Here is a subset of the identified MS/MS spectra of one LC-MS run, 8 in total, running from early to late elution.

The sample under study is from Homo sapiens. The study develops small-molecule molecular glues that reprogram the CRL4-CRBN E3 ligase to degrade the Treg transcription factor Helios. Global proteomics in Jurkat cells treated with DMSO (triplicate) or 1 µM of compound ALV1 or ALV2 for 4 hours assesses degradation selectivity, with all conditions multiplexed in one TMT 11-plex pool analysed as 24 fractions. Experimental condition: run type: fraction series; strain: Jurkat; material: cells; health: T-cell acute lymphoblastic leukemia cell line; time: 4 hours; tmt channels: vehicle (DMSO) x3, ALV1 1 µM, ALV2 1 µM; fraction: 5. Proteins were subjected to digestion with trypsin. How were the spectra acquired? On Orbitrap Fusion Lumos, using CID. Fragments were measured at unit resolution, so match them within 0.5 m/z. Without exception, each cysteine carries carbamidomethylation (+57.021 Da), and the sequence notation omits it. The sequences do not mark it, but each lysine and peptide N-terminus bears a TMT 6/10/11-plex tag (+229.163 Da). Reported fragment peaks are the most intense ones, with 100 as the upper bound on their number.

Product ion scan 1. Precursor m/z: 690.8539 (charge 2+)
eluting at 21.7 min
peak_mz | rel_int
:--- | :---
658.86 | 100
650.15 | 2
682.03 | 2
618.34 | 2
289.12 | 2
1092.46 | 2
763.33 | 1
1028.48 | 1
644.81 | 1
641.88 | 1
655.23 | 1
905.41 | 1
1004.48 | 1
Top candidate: M(+15.99)VSAEISENR
Confidence: good, 90%
Mods: oxidation on M1 | Calculated mass: 1379.6918 Da | Backbone bonds with an ion: 2 of 9 | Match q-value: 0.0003 | From protein: Splicing regulator SDE2 (SDE2, Q6IQ49)
Fragment matches: 289.12 (y2 +NR), 763.33 (b5), 1092.46 (b8 +ISE), 682.03 (parent-18^2+)

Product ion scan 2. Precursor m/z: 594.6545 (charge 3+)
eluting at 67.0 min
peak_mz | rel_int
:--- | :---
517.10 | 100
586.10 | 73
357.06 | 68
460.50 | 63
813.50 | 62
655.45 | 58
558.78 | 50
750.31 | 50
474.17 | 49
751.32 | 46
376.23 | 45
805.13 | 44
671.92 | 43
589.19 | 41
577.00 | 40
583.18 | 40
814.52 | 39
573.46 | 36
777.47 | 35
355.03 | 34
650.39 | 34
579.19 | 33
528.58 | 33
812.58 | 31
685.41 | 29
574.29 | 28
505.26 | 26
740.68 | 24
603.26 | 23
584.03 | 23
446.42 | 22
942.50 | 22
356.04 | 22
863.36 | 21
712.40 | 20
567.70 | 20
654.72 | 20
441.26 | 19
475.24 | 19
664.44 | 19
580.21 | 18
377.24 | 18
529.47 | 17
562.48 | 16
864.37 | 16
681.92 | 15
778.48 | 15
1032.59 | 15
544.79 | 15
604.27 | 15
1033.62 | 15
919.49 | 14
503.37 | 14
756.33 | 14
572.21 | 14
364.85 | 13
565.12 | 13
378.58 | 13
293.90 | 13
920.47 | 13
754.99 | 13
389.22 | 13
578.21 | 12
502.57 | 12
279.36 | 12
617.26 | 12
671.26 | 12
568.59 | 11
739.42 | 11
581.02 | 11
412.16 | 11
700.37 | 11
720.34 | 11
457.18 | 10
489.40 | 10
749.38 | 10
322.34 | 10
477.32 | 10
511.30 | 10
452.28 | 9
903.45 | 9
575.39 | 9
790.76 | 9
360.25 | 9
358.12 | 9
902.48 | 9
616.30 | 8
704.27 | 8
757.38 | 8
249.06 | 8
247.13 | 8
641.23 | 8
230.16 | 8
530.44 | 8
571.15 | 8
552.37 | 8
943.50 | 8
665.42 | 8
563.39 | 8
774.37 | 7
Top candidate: RAEGLYLFENGQR
Confidence: firm, 99%
Mods: only the fixed ones | Calculated mass: 1780.9423 Da | Backbone bonds with an ion: 9 of 12 | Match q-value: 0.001 | From protein: C-type lectin domain family 11 member A (CLEC11A, Q9Y240)
Fragment matches: 360.25 (y3 +GQR), 474.17 (y4 +N), 603.26 (y5 +E), 750.31 (y6 +F), 863.36 (y7 +L), 586.10 (b3 +RAE), 322.34 (b4^2+ +G), 756.33 (b5 +L), 919.49 (b6 +Y), 460.50 (b6^2+), 1032.59 (b7 +L), 517.10 (b7^2+), 740.68 (b11^2+), 739.42 (b5-17), 457.18 (b2 or y4-17), 475.24 (y4 13C), 757.38 (b5 13C)

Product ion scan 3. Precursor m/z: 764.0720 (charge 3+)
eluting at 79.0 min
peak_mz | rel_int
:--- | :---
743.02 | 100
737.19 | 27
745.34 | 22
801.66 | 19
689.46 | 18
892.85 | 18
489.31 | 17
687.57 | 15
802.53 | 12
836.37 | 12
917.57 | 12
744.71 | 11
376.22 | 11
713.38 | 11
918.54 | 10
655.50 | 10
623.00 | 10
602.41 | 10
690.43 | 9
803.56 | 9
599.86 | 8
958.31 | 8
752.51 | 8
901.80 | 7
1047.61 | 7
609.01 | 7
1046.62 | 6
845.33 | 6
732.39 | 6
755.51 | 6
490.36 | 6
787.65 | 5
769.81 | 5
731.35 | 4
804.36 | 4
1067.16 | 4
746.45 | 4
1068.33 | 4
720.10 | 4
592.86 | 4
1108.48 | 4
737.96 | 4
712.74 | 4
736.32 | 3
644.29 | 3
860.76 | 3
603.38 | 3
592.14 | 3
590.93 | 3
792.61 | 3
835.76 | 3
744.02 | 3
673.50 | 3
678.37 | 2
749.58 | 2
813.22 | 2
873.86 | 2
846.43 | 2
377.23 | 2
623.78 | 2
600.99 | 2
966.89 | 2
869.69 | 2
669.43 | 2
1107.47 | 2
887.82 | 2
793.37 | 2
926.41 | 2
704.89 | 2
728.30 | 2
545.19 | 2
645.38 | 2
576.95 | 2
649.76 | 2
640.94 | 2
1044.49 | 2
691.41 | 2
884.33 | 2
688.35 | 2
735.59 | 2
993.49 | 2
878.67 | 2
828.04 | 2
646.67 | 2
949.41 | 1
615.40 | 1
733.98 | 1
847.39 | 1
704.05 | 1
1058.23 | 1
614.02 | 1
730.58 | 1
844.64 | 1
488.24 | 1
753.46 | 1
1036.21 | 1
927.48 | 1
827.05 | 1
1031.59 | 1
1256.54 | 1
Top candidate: EGEVTTM(+15.99)NHEDLSLLK
Confidence: firm, 99%
Mods: oxidation on M7 | Calculated mass: 2289.1928 Da | Backbone bonds with an ion: 10 of 15 | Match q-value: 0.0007 | From protein: ATP-dependent RNA helicase SUPV3L1, mitochondrial (SUPV3L1, Q8IYB8)
Fragment matches: 376.22 (y1 +K), 489.31 (y2 +L), 602.41 (y3 +L), 689.46 (y4 +S), 802.53 (y5 +L), 917.57 (y6 +D), 1046.62 (y7 +E), 644.29 (b4), 745.34 (b5 +T), 1107.47 (b8 +TM(+15.99)N), 623.00 (b9^2+ +H), 687.57 (b10^2+ +E), 744.71 (b11^2+ +D), 801.66 (b12^2+ +L), 836.37 (b13-17^2+ or b13-18^2+), 892.85 (b14-17^2+ or b14-18^2+), 958.31 (b15^2+ or y15-17^2+), 377.23 (y1 13C), 490.36 (y2 13C), 603.38 (y3 13C), 645.38 (b4 13C), 690.43 (y4 13C), 746.45 (b5 13C)

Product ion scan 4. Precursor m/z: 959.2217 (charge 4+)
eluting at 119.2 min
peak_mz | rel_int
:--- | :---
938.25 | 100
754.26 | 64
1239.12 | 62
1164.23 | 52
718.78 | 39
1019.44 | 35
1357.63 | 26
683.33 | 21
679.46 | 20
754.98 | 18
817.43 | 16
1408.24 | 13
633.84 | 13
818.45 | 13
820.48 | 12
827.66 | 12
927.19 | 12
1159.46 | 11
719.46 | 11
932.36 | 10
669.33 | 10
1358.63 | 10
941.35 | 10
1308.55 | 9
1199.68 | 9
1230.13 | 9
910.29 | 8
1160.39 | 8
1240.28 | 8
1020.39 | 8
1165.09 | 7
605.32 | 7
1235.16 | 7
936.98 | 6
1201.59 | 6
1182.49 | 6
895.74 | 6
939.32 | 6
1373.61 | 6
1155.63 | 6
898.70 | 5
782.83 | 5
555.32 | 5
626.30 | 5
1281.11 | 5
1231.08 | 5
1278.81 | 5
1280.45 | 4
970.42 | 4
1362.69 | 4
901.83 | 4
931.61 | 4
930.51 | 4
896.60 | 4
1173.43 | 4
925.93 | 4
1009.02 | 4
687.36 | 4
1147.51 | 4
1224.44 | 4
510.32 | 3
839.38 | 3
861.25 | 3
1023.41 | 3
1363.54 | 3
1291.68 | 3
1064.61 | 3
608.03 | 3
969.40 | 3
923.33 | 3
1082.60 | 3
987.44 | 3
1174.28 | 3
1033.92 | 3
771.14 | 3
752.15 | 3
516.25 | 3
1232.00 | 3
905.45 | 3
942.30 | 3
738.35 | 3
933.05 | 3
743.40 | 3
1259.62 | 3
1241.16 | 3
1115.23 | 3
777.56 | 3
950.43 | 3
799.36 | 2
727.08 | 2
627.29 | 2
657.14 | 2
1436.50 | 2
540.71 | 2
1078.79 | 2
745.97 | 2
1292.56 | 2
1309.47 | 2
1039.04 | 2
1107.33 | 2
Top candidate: HQQEQEAEGVAAPADPEM(+15.99)VTLPLQPSSTMGQVGR
Confidence: good, 90%
Mods: oxidation on M18 | Calculated mass: 3832.8563 Da | Backbone bonds with an ion: 8 of 33 | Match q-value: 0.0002 | From protein: Bcl-2 homologous antagonist/killer (BAK1, Q16611)
Fragment matches: 516.25 (y5), 1019.44 (y10), 1147.51 (y11 +Q), 1357.63 (y13 +PL), 679.46 (y13^2+), 1164.23 (y22^2+), 1199.68 (y23^2+ +A), 633.84 (b9^2+), 683.33 (b10^2+ +V), 718.78 (b11^2+ +A), 754.26 (b12^2+ +A), 1239.12 (b21^2+), 1408.24 (b24^2+ +PLQ), 817.43 (y8-18), 1230.13 (b21-18^2+), 1020.39 (y10 13C), 1358.63 (y13 13C)

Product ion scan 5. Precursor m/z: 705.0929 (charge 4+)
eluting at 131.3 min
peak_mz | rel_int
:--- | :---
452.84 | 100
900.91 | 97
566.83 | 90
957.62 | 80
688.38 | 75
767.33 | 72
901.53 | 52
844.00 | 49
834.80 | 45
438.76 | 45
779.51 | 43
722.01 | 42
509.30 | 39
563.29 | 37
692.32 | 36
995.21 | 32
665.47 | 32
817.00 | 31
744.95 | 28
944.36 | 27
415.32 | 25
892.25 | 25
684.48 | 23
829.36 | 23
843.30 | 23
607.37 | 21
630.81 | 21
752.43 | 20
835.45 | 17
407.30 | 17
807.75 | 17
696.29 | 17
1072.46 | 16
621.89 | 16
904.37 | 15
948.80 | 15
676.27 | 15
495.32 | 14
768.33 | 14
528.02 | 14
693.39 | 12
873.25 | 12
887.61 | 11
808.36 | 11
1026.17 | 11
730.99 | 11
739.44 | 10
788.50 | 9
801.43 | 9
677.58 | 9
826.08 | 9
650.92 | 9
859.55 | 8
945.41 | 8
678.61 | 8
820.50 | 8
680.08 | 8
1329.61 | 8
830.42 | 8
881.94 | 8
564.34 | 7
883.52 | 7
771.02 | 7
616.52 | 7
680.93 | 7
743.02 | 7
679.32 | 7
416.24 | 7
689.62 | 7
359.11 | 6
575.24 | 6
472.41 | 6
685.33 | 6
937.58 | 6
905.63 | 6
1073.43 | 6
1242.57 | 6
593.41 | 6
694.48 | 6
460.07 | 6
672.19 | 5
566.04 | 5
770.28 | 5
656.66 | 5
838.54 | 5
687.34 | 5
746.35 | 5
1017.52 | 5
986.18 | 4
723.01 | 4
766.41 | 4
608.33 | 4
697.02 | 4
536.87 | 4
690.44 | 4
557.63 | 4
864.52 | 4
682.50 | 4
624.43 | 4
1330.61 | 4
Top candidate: ETFCHLDQDISGLQDHEFQIR
Confidence: firm, 99%
Mods: only the fixed ones | Calculated mass: 2816.3391 Da | Backbone bonds with an ion: 17 of 20 | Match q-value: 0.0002 | From protein: Actin-related protein 8 (ACTR8, Q9H981)
Fragment matches: 563.29 (y4), 692.32 (y5 +E), 829.36 (y6 +H), 944.36 (y7 +D), 1072.46 (y8 +Q), 536.87 (y8^2+), 593.41 (y9^2+ +L), 621.89 (y10^2+ +G), 1329.61 (y11 +S), 665.47 (y11^2+), 722.01 (y12^2+ +I), 779.51 (y13^2+ +D), 843.30 (y14^2+ +Q), 900.91 (y15^2+ +D), 957.62 (y16^2+ +L), 1026.17 (y17^2+ +H), 684.48 (y17^3+), 820.50 (y20^3+ +TFC), 359.11 (b1 +E), 607.37 (b3 +TF), 767.33 (b4 +C), 904.37 (b5 +H), 452.84 (b5^2+), 1017.52 (b6 +L), 509.30 (b6^2+), 566.83 (b7^2+ +D), 630.81 (b8^2+ +Q), 688.38 (b9^2+ +D), 744.95 (b10^2+ +I), 788.50 (b11^2+ +S), 817.00 (b12^2+ +G), 873.25 (b13^2+ +L), 937.58 (b14^2+ +Q), 995.21 (b15^2+ +D), 752.43 (b17^3+ +HE), 801.43 (b18^3+ +F), 808.36 (b12-17^2+ or b12-18^2+), 564.34 (y4 13C), 608.33 (b3 13C), 693.39 (y5 13C), 768.33 (b4 13C), 830.42 (y6 13C), 945.41 (y7 13C), 1073.43 (y8 13C), 1330.61 (y11 13C)

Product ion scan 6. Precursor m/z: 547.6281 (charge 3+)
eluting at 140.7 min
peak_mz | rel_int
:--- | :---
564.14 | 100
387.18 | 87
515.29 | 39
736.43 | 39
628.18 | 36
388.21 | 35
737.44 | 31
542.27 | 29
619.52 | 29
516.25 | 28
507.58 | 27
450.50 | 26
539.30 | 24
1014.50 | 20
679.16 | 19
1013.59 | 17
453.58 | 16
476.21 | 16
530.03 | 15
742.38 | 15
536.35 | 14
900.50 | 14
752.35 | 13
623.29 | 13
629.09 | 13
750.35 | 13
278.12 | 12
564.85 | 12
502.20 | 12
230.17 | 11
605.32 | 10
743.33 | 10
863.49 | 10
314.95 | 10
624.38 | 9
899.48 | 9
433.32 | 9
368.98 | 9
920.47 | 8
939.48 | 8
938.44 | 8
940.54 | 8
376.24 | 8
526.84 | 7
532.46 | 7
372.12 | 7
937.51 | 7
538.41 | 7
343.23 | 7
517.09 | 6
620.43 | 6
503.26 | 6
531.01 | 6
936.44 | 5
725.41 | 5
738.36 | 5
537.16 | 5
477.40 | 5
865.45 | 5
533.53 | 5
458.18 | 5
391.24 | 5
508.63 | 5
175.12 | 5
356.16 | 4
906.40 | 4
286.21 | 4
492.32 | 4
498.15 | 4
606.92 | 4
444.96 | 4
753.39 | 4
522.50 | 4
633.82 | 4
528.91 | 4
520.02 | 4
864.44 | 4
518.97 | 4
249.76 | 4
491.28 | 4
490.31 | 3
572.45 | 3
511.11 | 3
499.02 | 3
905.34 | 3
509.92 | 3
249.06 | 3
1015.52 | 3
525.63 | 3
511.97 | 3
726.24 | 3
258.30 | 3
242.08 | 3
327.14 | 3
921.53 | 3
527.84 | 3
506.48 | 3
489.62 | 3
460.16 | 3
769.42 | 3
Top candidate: VYMLYNLQPDR
Confidence: firm, 99%
Mods: only the fixed ones | Calculated mass: 1639.8595 Da | Backbone bonds with an ion: 8 of 10 | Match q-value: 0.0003 | From protein: DNA-directed RNA polymerase III subunit RPC6 (POLR3F, Q9H1D9)
Fragment matches: 175.12 (y1 +R), 387.18 (y3 +PD), 515.29 (y4 +Q), 314.95 (y5^2+ +L), 742.38 (y6 +N), 453.58 (y7^2+ +Y), 492.32 (b2 +VY), 623.29 (b3 +M), 736.43 (b4 +L), 899.48 (b5 +Y), 450.50 (b5^2+), 1013.59 (b6 +N), 507.58 (b6^2+), 564.14 (b7^2+ +L), 628.18 (b8^2+ +Q), 605.32 (b3-18)

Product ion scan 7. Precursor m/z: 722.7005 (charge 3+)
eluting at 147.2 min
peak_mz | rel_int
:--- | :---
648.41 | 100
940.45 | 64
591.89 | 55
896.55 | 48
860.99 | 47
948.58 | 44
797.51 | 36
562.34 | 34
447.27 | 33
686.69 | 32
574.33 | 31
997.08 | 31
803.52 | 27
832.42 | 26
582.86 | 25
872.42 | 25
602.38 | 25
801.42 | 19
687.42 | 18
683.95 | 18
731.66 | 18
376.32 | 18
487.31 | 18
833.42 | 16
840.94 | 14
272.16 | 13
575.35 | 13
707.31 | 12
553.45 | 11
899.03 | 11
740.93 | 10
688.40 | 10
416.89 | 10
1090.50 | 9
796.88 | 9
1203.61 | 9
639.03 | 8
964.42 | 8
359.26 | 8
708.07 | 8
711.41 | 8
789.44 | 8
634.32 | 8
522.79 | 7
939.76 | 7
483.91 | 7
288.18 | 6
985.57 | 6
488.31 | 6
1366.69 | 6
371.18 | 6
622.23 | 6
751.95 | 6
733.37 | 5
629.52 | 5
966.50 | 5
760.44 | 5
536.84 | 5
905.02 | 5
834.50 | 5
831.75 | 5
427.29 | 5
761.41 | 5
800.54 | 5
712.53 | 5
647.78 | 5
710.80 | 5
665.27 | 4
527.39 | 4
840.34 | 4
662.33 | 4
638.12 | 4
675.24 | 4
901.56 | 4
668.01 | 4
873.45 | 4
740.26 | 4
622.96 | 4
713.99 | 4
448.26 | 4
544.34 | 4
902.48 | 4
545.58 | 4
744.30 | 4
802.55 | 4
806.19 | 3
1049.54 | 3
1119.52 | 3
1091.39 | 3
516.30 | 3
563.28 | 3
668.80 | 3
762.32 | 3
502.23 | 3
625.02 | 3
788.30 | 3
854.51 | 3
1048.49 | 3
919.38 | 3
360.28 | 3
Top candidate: NSACAVSEGCTLLSQALR
Confidence: good, 90%
Mods: only the fixed ones | Calculated mass: 2165.0772 Da | Backbone bonds with an ion: 14 of 17 | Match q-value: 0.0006 | From protein: Talin rod domain-containing protein 1 (TLNRD1, Q9H1K6)
Fragment matches: 288.18 (y2 +LR), 359.26 (y3 +A), 487.31 (y4 +Q), 574.33 (y5 +S), 687.42 (y6 +L), 800.54 (y7 +L), 901.56 (y8 +T), 668.01 (y12^2+), 502.23 (b3 +NSA), 662.33 (b4 +C), 733.37 (b5 +A), 832.42 (b6 +V), 416.89 (b6^2+), 919.38 (b7 +S), 1048.49 (b8 +E), 553.45 (b9^2+ +G), 1366.69 (b11 +CT), 683.95 (b11^2+), 796.88 (b13^2+ +LL), 731.66 (b12-18^2+), 360.28 (y3 13C), 488.31 (y4 13C), 575.35 (y5 13C), 688.40 (y6 13C), 833.42 (b6 13C)

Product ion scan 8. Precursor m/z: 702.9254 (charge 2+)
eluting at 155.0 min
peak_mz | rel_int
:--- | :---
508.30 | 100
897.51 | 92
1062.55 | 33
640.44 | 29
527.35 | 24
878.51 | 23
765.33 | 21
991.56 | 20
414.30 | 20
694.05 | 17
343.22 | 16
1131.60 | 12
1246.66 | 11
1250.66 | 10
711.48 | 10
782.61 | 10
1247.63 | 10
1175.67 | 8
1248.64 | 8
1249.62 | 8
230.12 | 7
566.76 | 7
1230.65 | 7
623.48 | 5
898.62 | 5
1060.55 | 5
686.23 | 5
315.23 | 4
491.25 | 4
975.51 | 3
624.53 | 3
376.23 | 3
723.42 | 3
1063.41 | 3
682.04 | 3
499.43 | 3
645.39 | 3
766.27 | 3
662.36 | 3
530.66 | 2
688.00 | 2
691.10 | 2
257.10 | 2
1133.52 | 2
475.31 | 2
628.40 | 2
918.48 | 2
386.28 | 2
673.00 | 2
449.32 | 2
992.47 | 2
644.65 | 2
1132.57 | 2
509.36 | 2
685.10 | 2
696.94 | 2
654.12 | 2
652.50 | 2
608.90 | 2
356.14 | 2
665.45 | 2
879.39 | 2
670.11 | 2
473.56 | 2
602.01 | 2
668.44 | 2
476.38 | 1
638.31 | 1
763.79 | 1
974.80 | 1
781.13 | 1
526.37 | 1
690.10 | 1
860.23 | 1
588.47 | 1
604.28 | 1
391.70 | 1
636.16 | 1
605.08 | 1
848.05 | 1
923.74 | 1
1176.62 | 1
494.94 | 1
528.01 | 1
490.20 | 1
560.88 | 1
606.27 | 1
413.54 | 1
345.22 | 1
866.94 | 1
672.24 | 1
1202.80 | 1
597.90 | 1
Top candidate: LALIAADYAVR
Confidence: firm, 99%
Mods: only the fixed ones | Calculated mass: 1403.8339 Da | Backbone bonds with an ion: 10 of 10 | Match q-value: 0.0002 | From protein: Sacsin (SACS, Q9NZJ4)
Fragment matches: 508.30 (y4), 765.33 (y7 +AAD), 878.51 (y8 +I), 991.56 (y9 +L), 1062.55 (y10 +A), 343.22 (b1 +L), 414.30 (b2 +A), 527.35 (b3 +L), 640.44 (b4 +I), 711.48 (b5 +A), 782.61 (b6 +A), 897.51 (b7 +D), 1060.55 (b8 +Y), 1131.60 (b9 +A), 1230.65 (b10 +V), 257.10 (y2-17), 491.25 (y4-17), 315.23 (a1), 499.43 (a3), 694.05 (parent-18^2+), 766.27 (y7 13C), 879.39 (y8 13C), 898.62 (b7 13C), 992.47 (y9 13C), 1063.41 (y10 13C), 1132.57 (b9 13C)